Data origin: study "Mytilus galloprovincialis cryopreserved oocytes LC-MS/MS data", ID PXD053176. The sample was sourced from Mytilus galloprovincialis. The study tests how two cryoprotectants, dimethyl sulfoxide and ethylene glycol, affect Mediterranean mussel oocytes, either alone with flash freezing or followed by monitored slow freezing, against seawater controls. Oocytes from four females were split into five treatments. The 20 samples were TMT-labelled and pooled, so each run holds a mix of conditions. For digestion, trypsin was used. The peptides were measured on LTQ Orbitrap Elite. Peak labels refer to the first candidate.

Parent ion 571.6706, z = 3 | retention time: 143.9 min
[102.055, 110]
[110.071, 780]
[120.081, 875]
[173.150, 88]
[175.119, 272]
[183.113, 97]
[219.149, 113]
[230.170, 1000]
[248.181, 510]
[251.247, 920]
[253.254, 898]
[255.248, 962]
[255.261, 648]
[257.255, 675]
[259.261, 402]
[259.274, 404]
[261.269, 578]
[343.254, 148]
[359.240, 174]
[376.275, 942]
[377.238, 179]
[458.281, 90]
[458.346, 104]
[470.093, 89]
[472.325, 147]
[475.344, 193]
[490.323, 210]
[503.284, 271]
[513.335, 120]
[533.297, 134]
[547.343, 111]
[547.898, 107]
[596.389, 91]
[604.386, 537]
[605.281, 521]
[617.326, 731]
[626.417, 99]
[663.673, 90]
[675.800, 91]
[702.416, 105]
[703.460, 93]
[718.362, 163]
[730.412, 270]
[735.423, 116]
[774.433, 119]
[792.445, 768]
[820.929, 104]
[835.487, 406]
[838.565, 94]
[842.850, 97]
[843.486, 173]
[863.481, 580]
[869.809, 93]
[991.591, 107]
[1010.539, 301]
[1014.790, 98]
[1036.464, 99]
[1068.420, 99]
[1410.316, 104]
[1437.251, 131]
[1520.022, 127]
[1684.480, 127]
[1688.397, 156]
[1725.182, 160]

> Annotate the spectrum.
376.275 [y1], 475.344 [y2], 604.386 [y3], 703.460 [y4], 377.238 [b1], 490.323 [b2], 547.343 [b3], 735.423 [b5], 792.445 [b6], 863.481 [b7], 774.433 [b6-H2O], 835.487 [a7], 102.055 [E immonium], 120.081 [F immonium], 230.170 [tag ion]

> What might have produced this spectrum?
[+229.1629]-FLGTSGAFVEVK[+229.1629]
Posterior probability: 0.99

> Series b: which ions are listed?
b1, b2, b3, b5, b6 and b7.

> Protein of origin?
Dolichyl-diphosphooligosaccharide--protein glycosyltransferase subunit 2 (MGAL_10B046486, A0A8B6DX16), residues 358 to 369.

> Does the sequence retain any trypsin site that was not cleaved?
There are none.